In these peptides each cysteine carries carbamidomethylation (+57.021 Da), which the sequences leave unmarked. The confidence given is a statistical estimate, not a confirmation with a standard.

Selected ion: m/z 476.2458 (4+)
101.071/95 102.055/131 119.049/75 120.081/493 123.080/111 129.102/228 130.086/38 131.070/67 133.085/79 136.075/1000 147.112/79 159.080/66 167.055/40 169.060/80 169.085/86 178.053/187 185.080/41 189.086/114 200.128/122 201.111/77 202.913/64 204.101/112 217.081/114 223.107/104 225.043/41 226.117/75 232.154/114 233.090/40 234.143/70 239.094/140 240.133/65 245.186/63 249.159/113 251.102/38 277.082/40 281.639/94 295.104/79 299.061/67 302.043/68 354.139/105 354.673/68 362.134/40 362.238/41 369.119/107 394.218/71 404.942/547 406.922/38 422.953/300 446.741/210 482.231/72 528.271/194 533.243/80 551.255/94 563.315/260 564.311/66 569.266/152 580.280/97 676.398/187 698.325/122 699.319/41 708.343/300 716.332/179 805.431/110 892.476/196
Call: EGGQKSFLYSELSNKSK
P(correct): 99%
Next best: none
Mods: none | Backbone bonds with an ion: 8 of 16 | Protein: A-kinase anchor protein 4 (AKAP4, Q5JQC9) | Residues: 295-311 | Taxon: Homo sapiens
Annotation: Y immonium (136.08), F immonium (120.08), y5 (563.32), y1-H2O (129.10), y8++ (446.74), y8 (892.48), y9++ (528.27), y6 (676.40), b7-H2O (716.33), b6-H2O (569.27), a1 (102.06), int(SE) (217.08), int(SE-CO) (189.09), y7 (805.43), b4-H2O (354.14), int(YS-CO) (223.11), Q immonium (101.07), b2-H2O (169.06), y1 (147.11), b5-H2O (482.23), y7-H2O++ (394.22), y2 (234.14), y3 (362.24), int(YS-H2O) (233.09), int(YS) (251.10), y1-NH3 (130.09)

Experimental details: Biological source: Homo sapiens. Conditions of this sample: material: ejaculated spermatozoa. Digested with trypsin. Spectra were acquired by HCD fragmentation.